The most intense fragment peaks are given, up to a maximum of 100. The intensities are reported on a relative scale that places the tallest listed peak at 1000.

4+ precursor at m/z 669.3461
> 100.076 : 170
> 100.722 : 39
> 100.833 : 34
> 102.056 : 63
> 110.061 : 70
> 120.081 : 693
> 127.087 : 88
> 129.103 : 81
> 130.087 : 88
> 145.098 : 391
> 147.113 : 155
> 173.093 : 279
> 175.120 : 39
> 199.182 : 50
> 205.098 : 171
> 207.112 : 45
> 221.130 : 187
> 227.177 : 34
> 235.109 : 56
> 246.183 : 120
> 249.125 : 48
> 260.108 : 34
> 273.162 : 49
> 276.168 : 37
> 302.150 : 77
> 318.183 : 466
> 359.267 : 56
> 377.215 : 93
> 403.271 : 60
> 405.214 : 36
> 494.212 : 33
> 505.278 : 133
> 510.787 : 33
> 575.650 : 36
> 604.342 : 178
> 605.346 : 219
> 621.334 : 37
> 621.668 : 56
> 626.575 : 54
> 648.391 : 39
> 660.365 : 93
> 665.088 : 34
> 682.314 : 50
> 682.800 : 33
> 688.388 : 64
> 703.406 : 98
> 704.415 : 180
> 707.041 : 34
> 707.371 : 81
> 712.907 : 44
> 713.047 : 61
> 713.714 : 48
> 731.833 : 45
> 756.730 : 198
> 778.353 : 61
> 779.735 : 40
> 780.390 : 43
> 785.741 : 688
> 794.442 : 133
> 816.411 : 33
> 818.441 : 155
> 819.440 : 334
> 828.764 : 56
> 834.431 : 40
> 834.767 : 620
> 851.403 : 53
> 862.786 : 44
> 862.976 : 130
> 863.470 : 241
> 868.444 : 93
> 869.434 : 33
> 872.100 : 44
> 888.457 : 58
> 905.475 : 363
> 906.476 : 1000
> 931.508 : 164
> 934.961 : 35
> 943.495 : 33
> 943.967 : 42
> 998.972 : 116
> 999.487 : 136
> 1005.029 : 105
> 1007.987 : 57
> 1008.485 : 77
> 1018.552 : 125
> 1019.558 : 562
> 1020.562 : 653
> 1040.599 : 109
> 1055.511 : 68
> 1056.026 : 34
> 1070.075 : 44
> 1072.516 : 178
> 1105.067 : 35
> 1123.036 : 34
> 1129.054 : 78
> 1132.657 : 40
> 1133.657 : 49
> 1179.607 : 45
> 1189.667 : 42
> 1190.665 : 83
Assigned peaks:
| m/z | ion |
|---|---|
| 147.11 | y1 |
| 246.18 | y2 |
| 359.27 | y3 |
| 688.39 | y6 |
| 1040.60 | y10 |
| 648.39 | y12 2+ |
| 712.91 | y13 2+ |
| 794.44 | y14 2+ |
| 862.98 | y15 2+ |
| 575.65 | y15 3+ |
| 931.51 | y16 2+ |
| 621.33 | y16 3+ |
| 1005.03 | y17 2+ |
| 713.05 | y18 3+ |
| 756.73 | y19 3+ |
| 785.74 | y20 3+ |
| 834.77 | y21 3+ |
| 868.44 | y22 3+ |
| 173.09 | b2 |
| 129.10 | y1-H2O |
| 130.09 | y1-NH3 |
| 302.15 | b3-H2O |
| 145.10 | a2 |
| 665.09 | p-NH3 4+ |
| 494.21 | int. FSMQ |
| 102.06 | imm(E) |
| 120.08 | imm(F) |
| 621.67 | y16 3+ M+1 |
Best candidate: ATFSMQFHHYERVPAALAEELVK (prob. 99%)
Modified residues: none; Theoretical neutral mass: 2673.3373 Da; Mass error: +6.7 ppm; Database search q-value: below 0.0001; Protein match: Elongation factor G (fusA, Q72CI3); Protein positions: 666-688; Residues whose order the peaks leave open: R12-V13, P14-L17, A18-E20
Probable second peptide in the scan: FGILSDVVQTTR (2+), giving y1 175.12, b2 205.10, y2 276.17, b3 318.18, y3 377.22, y4 505.28, y5 604.34, y7 818.44, y8 905.48, y9 1018.55

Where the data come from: Species listed for the study: Nitratidesulfovibrio vulgaris str. Hildenborough and Methanococcus maripaludis S2. Sample details: material: whole cells; medium: CCMA medium, anaerobic, 37 °C; time: stationary phase. Proteins were cut into peptides with trypsin. The instrument was Orbitrap Exploris 480, and the fragmentation method was HCD.